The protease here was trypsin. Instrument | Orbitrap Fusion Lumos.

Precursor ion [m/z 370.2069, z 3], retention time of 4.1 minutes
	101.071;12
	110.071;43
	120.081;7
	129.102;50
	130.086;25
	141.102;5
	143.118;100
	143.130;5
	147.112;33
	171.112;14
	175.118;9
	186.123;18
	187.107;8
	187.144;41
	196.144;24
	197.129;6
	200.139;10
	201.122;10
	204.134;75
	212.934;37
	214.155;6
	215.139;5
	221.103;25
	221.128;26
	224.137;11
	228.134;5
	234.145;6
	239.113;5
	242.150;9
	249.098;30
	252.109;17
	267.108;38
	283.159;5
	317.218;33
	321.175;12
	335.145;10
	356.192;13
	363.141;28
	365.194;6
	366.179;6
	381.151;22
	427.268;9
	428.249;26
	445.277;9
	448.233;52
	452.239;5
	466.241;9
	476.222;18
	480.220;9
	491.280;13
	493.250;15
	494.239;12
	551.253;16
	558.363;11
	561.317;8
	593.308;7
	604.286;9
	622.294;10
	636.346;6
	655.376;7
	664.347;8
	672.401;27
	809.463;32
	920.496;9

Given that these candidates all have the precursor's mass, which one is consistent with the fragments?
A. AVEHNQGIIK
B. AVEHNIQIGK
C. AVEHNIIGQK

Answer: B (AVEHNIQIGK). In terms of matched b and y ions, the counts are 7 for A, 10 for B and 8 for C.

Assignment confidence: 99%
Assigned peaks: 143.118 -> a2 | 204.134 -> y2 | 129.102 -> y1-H2O | 110.071 -> H immonium | 267.108 -> int. EH | 147.112 -> y1 | 317.218 -> y3 | 809.463 -> y7 | 249.098 -> int. EH-H2O | 363.141 -> int. EHN-H2O | 672.401 -> y6 | 428.249 -> y4-NH3 | 130.086 -> y1-NH3 | 381.151 -> int. EHN | 186.123 -> y2-H2O | 252.109 -> int. HN | 551.253 -> b5 | 493.250 -> int. HNIQ | 171.112 -> b2 | 356.192 -> int. NIQ | 101.071 -> Q immonium | 558.363 -> y5 | 200.139 -> int. NI-CO | 480.220 -> int. VEHN | 242.150 -> int. IQ | 920.496 -> y8-H2O | 427.268 -> y4-H2O | 445.277 -> y4 | 664.347 -> b6 | 187.107 -> y2-NH3 | 655.376 -> y6-NH3 | 365.194 -> int. HNI | 636.346 -> a6 | 214.155 -> int. IQ-CO | 366.179 -> int. VEH | 228.134 -> int. NI | 239.113 -> int. EH-CO